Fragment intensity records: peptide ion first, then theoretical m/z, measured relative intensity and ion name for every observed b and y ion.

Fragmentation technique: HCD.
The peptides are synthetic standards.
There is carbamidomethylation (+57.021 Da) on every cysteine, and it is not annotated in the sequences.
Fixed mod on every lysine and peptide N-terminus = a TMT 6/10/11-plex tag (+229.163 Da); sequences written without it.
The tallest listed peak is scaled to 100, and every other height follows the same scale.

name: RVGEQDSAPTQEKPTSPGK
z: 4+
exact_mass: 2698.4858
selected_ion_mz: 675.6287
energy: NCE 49
mz_values: [193.639, 265.679, 271.684, 336.206, 376.276, 386.271, 400.235, 433.297, 457.748, 485.340, 501.264, 530.350, 536.783, 542.361, 585.309, 586.874, 617.382, 635.833, 651.395, 661.362, 671.404, 699.862, 715.424, 718.430, 764.384, 765.948, 799.462, 814.475, 815.482, 914.489, 1001.521, 1072.558, 1270.659, 1527.760]
intensity_values: [8, 6, 3, 21, 26, 9, 11, 25, 100, 2, 23, 82, 8, 3, 2, 4, 29, 2, 1, 2, 19, 1, 1, 11, 2, 1, 7, 6, 33, 46, 13, 7, 1, 2]
label: ["b1++", "y3++", "b3++", "b4++", "y1", "b1", "b5++", "y2", "b6++", "b2", "b7++", "y3", "b8++", "b3", "b9++", "y7++", "y4", "b10++", "y8++", "b14+++", "b4", "b11++", "y9++", "y5", "b12++", "y10++", "b5", "y11++", "y6", "b6", "b7", "b8", "b10", "b12"]

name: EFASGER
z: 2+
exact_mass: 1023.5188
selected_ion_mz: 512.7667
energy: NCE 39
mz_values: [175.119, 304.162, 359.213, 361.183, 448.215, 506.281, 519.252, 577.318, 664.350, 666.321, 721.372, 850.414]
intensity_values: [100, 3, 32, 5, 5, 20, 10, 34, 20, 37, 31, 39]
label: ["y1", "y2", "b1", "y3", "y4", "b2", "y5", "b3", "b4", "y6", "b5", "b6"]

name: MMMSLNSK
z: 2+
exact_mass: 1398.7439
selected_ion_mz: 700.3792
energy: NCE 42
mz_values: [361.211, 376.276, 463.308, 492.251, 577.351, 623.292, 690.435, 710.324, 777.467, 823.408, 908.507, 937.451, 1039.548]
intensity_values: [100, 39, 34, 66, 30, 33, 17, 47, 14, 10, 6, 15, 9]
label: ["b1", "y1", "y2", "b2", "y3", "b3", "y4", "b4", "y5", "b5", "y6", "b6", "y7"]

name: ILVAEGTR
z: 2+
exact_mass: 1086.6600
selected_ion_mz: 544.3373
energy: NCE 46
mz_values: [175.119, 276.167, 333.188, 343.254, 456.338, 462.231, 533.268, 555.407, 626.444, 632.336, 745.420, 755.486, 812.508]
intensity_values: [100, 5, 34, 84, 55, 5, 10, 41, 21, 7, 14, 7, 4]
label: ["y1", "y2", "y3", "b1", "b2", "y4", "y5", "b3", "b4", "y6", "y7", "b5", "b6"]

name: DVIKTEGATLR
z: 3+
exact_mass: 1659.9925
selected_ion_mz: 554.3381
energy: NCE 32
mz_values: [175.119, 288.203, 345.197, 389.251, 444.266, 457.807, 460.288, 508.331, 517.309, 552.832, 557.350, 572.853, 601.363, 609.374, 636.882, 658.909, 687.406, 743.948, 747.400, 1104.657, 1201.719]
intensity_values: [98, 7, 45, 3, 20, 39, 2, 17, 46, 27, 13, 71, 40, 28, 75, 69, 100, 53, 14, 2, 2]
label: ["y1", "y2", "b1", "y3", "b2", "b4++", "y4", "b5++", "y5", "y8++", "b3", "b6++", "b7++", "y9++", "b8++", "y10++", "b9++", "b10++", "y7", "y8", "b7"]

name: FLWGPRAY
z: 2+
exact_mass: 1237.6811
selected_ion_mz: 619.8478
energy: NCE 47
mz_values: [182.081, 253.118, 377.239, 490.323, 493.792, 506.272, 563.294, 676.402, 733.423, 749.373, 862.457]
intensity_values: [21, 4, 100, 77, 3, 11, 17, 24, 36, 14, 11]
label: ["y1", "y2", "b1", "b2", "b6++", "y4", "y5", "b3", "b4", "y6", "y7"]

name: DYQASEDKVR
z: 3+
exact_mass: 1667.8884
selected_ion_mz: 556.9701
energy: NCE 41
mz_values: [175.119, 274.187, 316.226, 345.197, 373.740, 438.261, 481.777, 508.260, 517.296, 581.325, 631.445, 636.319, 662.857, 698.361, 707.356, 746.472, 747.896, 794.388, 875.515, 923.431, 962.547, 1033.584, 1038.458, 1161.642, 1324.706]
intensity_values: [100, 10, 92, 73, 27, 3, 7, 52, 12, 8, 10, 72, 48, 31, 37, 6, 30, 14, 5, 12, 17, 20, 43, 5, 3]
label: ["y1", "y2", "y3++", "b1", "y4++", "y5++", "y6++", "b2", "y7++", "y8++", "y3", "b3", "y9++", "b8++", "b4", "y4", "b9++", "b5", "y5", "b6", "y6", "y7", "b7", "y8", "y9"]

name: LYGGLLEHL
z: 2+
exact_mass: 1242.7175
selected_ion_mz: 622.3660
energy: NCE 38
mz_values: [132.102, 269.161, 343.254, 398.203, 506.318, 511.287, 556.819, 563.339, 620.361, 733.445, 738.414, 846.529, 901.478, 975.571]
intensity_values: [4, 88, 25, 9, 14, 3, 17, 8, 52, 100, 2, 64, 2, 82]
label: ["y1", "y2", "b1", "y3", "b2", "y4", "b8++", "b3", "b4", "b5", "y7", "b6", "y8", "b7"]

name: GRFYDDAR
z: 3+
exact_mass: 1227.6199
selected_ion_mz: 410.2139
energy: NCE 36
mz_values: [175.119, 222.150, 246.156, 287.192, 295.684, 361.183, 377.216, 434.729, 471.725, 476.210, 492.243, 527.761, 639.273, 786.342]
intensity_values: [44, 23, 100, 5, 3, 34, 5, 42, 1, 36, 71, 6, 23, 12]
label: ["y1", "b2++", "y2", "b1", "b3++", "y3", "b4++", "b5++", "y7++", "y4", "b6++", "b7++", "y5", "y6"]

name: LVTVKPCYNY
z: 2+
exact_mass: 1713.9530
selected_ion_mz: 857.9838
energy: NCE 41
mz_values: [182.081, 343.254, 442.323, 500.352, 543.370, 619.218, 628.894, 642.439, 710.425, 716.271, 767.447, 999.697, 1073.529, 1172.597, 1273.645, 1372.713]
intensity_values: [1, 100, 65, 23, 88, 1, 7, 36, 1, 10, 3, 3, 11, 2, 2, 1]
label: ["y1", "b1", "b2", "b5++", "b3", "y4", "b7++", "b4", "b8++", "y5", "b9++", "b5", "y6", "y7", "y8", "y9"]

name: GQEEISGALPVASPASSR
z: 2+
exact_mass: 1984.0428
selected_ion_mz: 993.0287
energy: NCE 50
mz_values: [175.119, 262.151, 287.192, 349.183, 415.250, 420.220, 517.273, 544.293, 604.305, 673.335, 675.342, 774.410, 786.419, 871.463, 873.452, 930.473, 1001.510, 1114.594]
intensity_values: [40, 10, 61, 6, 56, 3, 17, 71, 6, 100, 4, 1, 21, 5, 20, 33, 18, 3]
label: ["y1", "y2", "b1", "y3", "b2", "y4", "y5", "b3", "y6", "b4", "y7", "y8", "b5", "y9", "b6", "b7", "b8", "b9"]